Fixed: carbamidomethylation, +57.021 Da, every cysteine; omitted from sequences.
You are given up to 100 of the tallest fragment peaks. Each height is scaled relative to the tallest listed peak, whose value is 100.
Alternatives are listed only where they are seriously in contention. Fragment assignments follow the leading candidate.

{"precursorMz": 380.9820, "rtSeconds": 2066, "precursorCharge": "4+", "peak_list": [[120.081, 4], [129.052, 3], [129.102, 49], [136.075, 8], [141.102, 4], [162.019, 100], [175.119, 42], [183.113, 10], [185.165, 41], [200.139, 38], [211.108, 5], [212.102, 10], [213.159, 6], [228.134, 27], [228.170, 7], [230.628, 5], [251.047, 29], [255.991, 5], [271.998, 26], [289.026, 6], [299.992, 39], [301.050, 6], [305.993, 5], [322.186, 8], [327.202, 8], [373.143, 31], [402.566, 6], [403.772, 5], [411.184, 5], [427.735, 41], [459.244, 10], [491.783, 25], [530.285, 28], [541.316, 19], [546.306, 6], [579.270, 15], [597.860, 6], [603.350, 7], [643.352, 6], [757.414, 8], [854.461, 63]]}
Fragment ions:
120.081 → imm F
175.119 → y1
185.165 → a2
213.159 → b2
322.186 → y2
327.202 → b3
427.735 → y7^2
459.244 → y3
491.783 → y8^2
530.285 → y4
541.316 → y9^2
597.860 → y10^2
757.414 → y6
854.461 → y7
Peptide: VLNIVKPNIAHFR
Match probability: 0.99
Calculated monoisotopic mass: 1519.8987 Da
Mass error: +0.1 ppm
Matched intensity: 40%
Backbone bonds with an ion: 10 of 12
Source protein: Phosphatidate cytidylyltransferase, mitochondrial (TAMM41, Q96BW9)
Organism: Homo sapiens
Stretches of unproven order: V1-L2, N8-I9

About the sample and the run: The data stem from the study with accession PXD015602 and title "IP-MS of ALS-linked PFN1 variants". Biological source: Homo sapiens. Cleaved with trypsin. Which instrument and fragmentation? Q Exactive and HCD.